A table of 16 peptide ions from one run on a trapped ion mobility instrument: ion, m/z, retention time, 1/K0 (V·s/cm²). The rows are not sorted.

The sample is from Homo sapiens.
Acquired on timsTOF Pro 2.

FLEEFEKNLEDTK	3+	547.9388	70.2	0.871
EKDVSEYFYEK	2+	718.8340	50.0	0.993
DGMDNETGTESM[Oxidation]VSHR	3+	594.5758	30.0	0.901
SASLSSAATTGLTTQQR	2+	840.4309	49.6	1.201
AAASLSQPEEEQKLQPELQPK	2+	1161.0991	55.7	1.310
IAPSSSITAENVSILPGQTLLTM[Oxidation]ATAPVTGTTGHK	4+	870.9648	89.3	1.116
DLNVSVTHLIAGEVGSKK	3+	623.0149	69.8	0.937
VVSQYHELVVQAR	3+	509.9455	46.4	0.883
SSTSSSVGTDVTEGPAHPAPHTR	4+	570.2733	33.2	0.889
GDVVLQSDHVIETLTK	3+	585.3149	70.3	0.828
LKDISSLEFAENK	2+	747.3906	57.4	1.045
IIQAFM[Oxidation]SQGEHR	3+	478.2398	37.0	0.804
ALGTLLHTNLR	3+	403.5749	56.9	0.792
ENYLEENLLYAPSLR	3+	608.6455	85.5	0.911
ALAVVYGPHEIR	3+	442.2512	52.9	0.811
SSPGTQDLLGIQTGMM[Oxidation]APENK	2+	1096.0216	70.3	1.232